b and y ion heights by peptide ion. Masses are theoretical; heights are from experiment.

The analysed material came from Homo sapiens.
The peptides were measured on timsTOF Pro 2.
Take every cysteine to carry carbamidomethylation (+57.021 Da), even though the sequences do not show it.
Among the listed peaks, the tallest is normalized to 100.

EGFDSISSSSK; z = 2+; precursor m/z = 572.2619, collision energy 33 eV
mz:321.18 rel:27 ion:y3 / mz:408.21 rel:49 ion:y4 / mz:449.17 rel:36 ion:b4 / mz:495.24 rel:39 ion:y5 / mz:536.20 rel:78 ion:b5 /
mz:608.32 rel:60 ion:y6 / mz:695.36 rel:100 ion:y7 / mz:736.31 rel:51 ion:b7 / mz:810.38 rel:71 ion:y8 / mz:957.45 rel:24 ion:y9 /
mz:997.41 rel:44 ion:b10 / mz:1014.47 rel:18 ion:y10

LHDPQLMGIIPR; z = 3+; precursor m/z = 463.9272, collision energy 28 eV
mz:251.15 rel:67 ion:b2 / mz:366.18 rel:34 ion:b3 / mz:385.26 rel:5 ion:y3 / mz:463.23 rel:42 ion:b4 / mz:498.34 rel:35 ion:y4 /
mz:555.36 rel:100 ion:y5 / mz:591.29 rel:83 ion:b5 / mz:686.40 rel:85 ion:y6 / mz:704.37 rel:58 ion:b6 / mz:799.49 rel:60 ion:y7 /
mz:835.41 rel:40 ion:b7

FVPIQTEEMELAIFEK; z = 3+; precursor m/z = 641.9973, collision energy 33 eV
mz:423.22 rel:100 ion:y3 / mz:457.28 rel:53 ion:b4 / mz:607.34 rel:13 ion:y5 / mz:720.43 rel:77 ion:y6 / mz:839.42 rel:59 ion:y14 2+ /
mz:849.47 rel:54 ion:y7 / mz:944.47 rel:94 ion:b8 / mz:1204.56 rel:51 ion:b10

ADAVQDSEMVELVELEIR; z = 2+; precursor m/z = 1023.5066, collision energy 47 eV
mz:357.18 rel:100 ion:b4 / mz:600.26 rel:54 ion:b6 / mz:758.44 rel:39 ion:y6 / mz:816.34 rel:29 ion:b8 / mz:1000.57 rel:53 ion:y8 /
mz:1046.45 rel:62 ion:b10 / mz:1099.64 rel:80 ion:y9 / mz:1175.49 rel:20 ion:b11 / mz:1288.57 rel:43 ion:b12 / mz:1359.72 rel:83 ion:y11